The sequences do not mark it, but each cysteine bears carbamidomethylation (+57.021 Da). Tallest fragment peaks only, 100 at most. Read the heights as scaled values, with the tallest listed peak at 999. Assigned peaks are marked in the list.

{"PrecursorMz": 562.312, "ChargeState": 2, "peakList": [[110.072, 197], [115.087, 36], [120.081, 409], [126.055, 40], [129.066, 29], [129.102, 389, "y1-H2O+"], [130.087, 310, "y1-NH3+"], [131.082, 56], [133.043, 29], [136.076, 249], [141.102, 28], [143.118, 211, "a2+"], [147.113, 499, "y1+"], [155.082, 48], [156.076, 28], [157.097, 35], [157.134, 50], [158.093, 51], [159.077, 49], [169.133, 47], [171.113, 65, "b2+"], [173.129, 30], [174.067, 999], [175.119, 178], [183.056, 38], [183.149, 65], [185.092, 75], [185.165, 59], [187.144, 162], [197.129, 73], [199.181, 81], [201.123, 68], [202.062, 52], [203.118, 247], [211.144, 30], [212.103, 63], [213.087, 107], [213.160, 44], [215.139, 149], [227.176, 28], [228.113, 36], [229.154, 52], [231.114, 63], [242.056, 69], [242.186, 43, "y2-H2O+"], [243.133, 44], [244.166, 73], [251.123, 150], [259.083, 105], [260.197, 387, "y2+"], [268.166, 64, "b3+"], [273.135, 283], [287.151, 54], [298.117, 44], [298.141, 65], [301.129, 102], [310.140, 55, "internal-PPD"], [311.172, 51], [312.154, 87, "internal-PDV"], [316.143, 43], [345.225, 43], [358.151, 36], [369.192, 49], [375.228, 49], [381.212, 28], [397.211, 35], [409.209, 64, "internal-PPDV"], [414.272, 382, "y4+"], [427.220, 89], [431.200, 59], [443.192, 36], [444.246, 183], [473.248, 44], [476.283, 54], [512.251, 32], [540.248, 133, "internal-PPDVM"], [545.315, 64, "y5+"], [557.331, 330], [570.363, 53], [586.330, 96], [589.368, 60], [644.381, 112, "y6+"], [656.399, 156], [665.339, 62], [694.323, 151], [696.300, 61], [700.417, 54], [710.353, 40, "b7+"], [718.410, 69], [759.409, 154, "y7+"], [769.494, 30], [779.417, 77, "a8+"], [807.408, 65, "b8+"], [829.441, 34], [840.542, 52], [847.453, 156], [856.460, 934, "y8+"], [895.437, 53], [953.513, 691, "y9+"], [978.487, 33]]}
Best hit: GIPPDVMPGIK (very high, 99%)
PTMs: none | Elemental formula: C51H86N12O14S | Matched intensity: 40% | Neutral mass: 1122.609 Da

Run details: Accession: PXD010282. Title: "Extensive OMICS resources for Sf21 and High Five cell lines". The study covers Spodoptera frugiperda and Trichoplusia ni. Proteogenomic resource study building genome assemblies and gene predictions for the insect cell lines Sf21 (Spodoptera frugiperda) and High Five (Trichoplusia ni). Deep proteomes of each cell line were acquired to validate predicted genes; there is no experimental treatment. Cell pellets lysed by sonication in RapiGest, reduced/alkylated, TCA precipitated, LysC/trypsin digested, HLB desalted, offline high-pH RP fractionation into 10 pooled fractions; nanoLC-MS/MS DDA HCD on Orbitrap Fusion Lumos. The proteins were cleaved with trypsin. Multiply charged fragments may be listed at their singly charged m/z, since the data were charge-deconvoluted.